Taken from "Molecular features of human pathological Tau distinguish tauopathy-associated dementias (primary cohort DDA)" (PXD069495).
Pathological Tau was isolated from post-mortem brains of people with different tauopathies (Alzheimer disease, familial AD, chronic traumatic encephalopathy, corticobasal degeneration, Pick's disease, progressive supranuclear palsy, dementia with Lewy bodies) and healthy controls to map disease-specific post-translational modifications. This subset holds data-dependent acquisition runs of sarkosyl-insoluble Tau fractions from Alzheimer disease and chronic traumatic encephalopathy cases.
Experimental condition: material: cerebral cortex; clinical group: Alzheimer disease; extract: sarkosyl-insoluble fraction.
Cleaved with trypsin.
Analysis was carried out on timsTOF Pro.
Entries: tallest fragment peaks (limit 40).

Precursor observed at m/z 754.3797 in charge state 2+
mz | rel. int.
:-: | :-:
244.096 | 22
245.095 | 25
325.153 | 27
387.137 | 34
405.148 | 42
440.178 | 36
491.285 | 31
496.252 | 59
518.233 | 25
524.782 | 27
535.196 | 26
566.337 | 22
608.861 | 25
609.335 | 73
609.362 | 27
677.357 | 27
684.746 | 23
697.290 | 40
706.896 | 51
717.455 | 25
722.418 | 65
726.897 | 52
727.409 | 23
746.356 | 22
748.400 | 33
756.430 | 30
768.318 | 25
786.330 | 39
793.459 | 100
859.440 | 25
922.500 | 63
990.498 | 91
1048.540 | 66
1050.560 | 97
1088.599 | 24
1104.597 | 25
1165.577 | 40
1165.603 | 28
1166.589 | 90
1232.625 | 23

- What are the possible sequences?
  ENVDQEALLSYAR (99%)

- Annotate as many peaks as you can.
  244.096 [b2]; 325.153 [b3-H2O]; 440.178 [b4-H2O]; 496.252 [y4]; 609.335 [y5]; 722.418 [y6]; 768.318 [b7-H2O]; 786.330 [b7]; 793.459 [y7]; 922.500 [y8]; 1050.560 [y9]; 1165.577 [y10]

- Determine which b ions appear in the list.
  b2 and b7.